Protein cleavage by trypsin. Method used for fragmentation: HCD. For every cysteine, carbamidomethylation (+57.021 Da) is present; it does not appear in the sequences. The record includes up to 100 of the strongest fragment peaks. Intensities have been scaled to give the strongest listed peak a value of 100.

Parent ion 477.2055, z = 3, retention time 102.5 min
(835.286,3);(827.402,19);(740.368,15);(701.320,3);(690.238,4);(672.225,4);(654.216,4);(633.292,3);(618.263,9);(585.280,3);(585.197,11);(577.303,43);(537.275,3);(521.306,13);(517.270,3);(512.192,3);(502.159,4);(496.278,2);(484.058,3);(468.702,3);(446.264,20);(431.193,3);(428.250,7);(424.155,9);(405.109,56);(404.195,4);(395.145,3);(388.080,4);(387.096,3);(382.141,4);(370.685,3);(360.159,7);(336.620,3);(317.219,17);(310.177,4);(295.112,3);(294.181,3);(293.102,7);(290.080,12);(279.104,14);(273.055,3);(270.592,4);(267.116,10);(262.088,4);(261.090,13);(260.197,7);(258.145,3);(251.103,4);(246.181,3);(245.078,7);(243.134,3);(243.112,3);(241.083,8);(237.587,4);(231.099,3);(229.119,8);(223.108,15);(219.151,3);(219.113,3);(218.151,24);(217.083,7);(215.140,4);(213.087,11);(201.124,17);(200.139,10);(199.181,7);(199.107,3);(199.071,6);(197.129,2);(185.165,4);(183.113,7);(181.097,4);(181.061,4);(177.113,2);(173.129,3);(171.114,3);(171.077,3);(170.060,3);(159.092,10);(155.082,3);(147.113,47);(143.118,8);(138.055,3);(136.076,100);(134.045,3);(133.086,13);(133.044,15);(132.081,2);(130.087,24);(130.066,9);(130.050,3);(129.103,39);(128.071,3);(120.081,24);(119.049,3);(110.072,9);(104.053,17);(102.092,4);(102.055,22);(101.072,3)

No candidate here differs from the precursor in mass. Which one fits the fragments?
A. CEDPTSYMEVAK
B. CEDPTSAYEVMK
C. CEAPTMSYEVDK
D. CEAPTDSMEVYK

Option A. Matches (b and y ions) = 12 for A, 8 for B, 2 for C and 3 for D.

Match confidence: 0.99
Fragment ions: 102.06 [E immonium], 104.05 [M immonium], 129.10 [y1-H2O], 130.09 [y1-NH3], 133.04 [a1], 134.05 [a1 13C], 136.08 [Y immonium], 143.12 [VA-CO internal], 147.11 [y1], 171.11 [VA internal], 181.10 [PT-H2O internal], 199.11 [PT internal], 200.14 [y2-H2O], 201.12 [y2-NH3], 213.09 [DP internal], 217.08 [ED-CO internal], 218.15 [y2], 223.11 [SY-CO internal], 229.12 [EV internal], 245.08 [ED internal], 251.10 [SY internal], 261.09 [ME internal], 262.09 [a2], 267.12 [YM-CO internal], 290.08 [b2], 295.11 [YM internal], 317.22 [y3], 360.16 [MEV internal], 370.69 [y6²⁺], 382.14 [SYM internal], 387.10 [b3-H2O], 405.11 [b3], 424.16 [YME internal], 428.25 [y4-H2O], 446.26 [y4], 502.16 [b4], 577.30 [y5], 585.20 [b5-H2O], 672.23 [b6-H2O], 690.24 [b6], 740.37 [y6], 827.40 [y7], 835.29 [b7-H2O]